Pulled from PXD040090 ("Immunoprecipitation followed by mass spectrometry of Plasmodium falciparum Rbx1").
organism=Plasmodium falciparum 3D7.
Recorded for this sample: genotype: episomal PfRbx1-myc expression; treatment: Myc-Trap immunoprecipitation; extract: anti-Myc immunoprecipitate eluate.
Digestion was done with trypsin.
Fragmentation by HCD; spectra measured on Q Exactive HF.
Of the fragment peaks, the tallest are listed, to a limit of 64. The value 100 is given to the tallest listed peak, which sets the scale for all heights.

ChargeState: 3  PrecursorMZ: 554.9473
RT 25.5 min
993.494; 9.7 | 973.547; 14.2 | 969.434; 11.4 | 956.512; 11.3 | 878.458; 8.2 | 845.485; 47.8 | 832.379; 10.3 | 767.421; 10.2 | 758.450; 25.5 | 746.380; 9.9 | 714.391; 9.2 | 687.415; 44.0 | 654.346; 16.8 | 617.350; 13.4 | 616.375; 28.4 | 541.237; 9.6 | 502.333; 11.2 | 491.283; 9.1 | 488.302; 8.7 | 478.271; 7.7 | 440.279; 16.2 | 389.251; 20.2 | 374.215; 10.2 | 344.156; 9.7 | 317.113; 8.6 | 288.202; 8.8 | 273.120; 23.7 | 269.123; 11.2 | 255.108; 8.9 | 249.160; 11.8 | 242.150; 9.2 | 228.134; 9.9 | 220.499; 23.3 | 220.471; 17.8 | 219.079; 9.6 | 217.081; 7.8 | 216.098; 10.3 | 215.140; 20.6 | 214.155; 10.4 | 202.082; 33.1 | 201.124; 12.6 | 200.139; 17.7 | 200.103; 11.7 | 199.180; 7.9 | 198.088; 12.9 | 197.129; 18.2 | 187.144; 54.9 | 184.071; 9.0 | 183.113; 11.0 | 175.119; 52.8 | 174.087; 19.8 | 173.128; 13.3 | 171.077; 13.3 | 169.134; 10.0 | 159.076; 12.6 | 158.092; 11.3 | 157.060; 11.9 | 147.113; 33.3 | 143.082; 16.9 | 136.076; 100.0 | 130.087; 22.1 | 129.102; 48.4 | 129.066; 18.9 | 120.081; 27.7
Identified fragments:
158.09 → y1-NH3
174.09 → a2
175.12 → y1
184.07 → b2-H2O
198.09 → GAS-H2O internal
200.10 → AAG internal
202.08 → b2
216.10 → GAS internal
255.11 → b3-H2O
273.12 → b3
288.20 → y2
344.16 → b4
389.25 → y3
478.27 → y9-H2O++
502.33 → y4
541.24 → b7-H2O
616.38 → y5
687.42 → y6
758.45 → y7
845.49 → y8
956.51 → y9-NH3
973.55 → y9
Best hit: NSAAGASMQSAANITLR
Certainty: near certain, 99%
Theoretical neutral mass: 1661.8155 Da
Error: +2.7 ppm
Matched intensity: 37%
Protein: Pyruvate kinase (PF3D7_0626800, C6KTA4)
Residues the ladder does not order: N1-S2, G5-M8